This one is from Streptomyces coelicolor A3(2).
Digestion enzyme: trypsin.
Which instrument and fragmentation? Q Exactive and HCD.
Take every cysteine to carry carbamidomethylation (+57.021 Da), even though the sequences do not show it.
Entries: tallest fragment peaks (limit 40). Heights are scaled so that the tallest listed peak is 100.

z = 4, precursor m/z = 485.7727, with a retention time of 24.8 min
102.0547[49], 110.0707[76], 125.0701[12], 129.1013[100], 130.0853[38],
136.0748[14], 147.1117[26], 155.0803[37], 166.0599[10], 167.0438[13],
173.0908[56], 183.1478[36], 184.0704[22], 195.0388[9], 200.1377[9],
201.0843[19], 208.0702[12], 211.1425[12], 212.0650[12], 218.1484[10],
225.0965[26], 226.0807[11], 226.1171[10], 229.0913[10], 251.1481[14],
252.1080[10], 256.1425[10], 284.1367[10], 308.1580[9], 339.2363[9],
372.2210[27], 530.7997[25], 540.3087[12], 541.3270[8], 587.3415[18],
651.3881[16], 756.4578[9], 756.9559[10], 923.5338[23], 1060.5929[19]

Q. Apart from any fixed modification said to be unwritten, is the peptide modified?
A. No, there is none to report.

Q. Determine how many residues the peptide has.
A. 18 residues in total.

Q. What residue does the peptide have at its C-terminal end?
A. K, that is, lysine.

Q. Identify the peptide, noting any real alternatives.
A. AENNPLKIHNLRPAPGAK
Confidence: confident

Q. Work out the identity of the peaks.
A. 102.0547 (E immonium); 110.0707 (H immonium); 129.1013 (y(1)-H2O); 130.0853 (y(1)-NH3); 147.1117 (y(1)); 155.0803 (int. PG); 173.0908 (a(2)); 183.1478 (int. PL-CO); 200.1377 (y(2)-H2O); 201.0843 (b(2)); 211.1425 (int. PL); 218.1484 (y(2)); 226.1171 (int. APG); 229.0913 (int. NN); 251.1481 (int. IH); 252.1080 (int. HN); 339.2363 (int. PLK); 372.2210 (y(4)); 530.7997 (y(10) 2+); 540.3087 (y(6)); 587.3415 (y(11) 2+); 651.3881 (y(12) 2+); 756.4578 (y(14) 2+); 756.9559 (y(14) 2+ M+1); 923.5338 (y(9)); 1060.5929 (y(10))

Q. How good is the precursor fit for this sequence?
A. A theoretical m/z of 485.7761 puts the error at -6.9 ppm.

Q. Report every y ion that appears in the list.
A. y1, y2, y4, y6, y9, y10, y11, y12 and y14.

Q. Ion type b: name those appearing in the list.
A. b2.